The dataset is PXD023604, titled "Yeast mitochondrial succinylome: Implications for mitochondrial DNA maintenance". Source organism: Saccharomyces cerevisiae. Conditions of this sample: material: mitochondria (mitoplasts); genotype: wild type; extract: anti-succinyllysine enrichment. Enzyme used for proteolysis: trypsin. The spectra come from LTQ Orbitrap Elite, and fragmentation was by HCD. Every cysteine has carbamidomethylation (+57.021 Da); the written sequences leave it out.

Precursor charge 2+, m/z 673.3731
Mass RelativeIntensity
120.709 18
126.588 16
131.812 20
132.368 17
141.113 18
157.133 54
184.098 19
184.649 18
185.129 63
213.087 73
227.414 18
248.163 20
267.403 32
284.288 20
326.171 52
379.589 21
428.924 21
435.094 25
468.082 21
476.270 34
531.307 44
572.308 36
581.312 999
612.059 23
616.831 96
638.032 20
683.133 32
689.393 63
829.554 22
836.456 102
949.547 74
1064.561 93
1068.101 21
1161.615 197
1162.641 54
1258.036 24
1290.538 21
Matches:
1. IAPDLFNVK[Succinyl]TK (highly likely)
2. IAPDLFNVKTK[Succinyl] (less likely)
Localization is not certain.
Calculated monoisotopic mass: 1344.7289 Da
Matched intensity: 78%
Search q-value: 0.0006
Source protein: Altered inheritance of mitochondria protein 9, mitochondrial (AIM9, P40053)
Measured neutral mass: 1344.732 Da
Residues the ladder does not order: N7-V8, T10-K11
Annotation (first sequence): 581.312 [y_9++], 1161.615 [y_9], 836.456 [y_6], 616.831 [y_10++], 1064.561 [y_8], 949.547 [y_7], 213.087 [internal-PD], 689.393 [y_5], 185.129 [b_2], 157.133 [a_2], 326.171 [internal-PDL], 572.308 [y_9-H2O++], 476.270 [y_3], 248.163 [y_2]